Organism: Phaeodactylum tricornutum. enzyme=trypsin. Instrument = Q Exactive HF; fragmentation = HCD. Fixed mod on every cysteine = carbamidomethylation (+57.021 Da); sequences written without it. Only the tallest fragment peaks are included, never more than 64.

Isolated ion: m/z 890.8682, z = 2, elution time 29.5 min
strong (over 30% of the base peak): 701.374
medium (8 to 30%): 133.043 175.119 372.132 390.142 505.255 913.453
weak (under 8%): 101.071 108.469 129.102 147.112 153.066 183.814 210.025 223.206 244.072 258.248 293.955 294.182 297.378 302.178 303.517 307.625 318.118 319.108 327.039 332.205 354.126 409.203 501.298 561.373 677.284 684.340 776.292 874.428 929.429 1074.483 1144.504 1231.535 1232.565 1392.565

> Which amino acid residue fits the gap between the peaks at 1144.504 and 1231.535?
The observed gap, 87.031, agrees with the residue mass of serine (S), 87.032.

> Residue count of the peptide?
15 residues in total.

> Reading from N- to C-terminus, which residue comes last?
It is arginine (R).

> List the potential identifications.
CTQCSACPDPVGCIR (prob. 0.99)

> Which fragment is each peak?
101.071: Imm-Q
133.043: a1
175.119: y1
244.072: b2-H2O
319.108: int CSA
372.132: b3-H2O
390.142: b3
505.255: y4
684.340: y6-NH3
701.374: y6
913.453: y8
1144.504: y10
1231.535: y11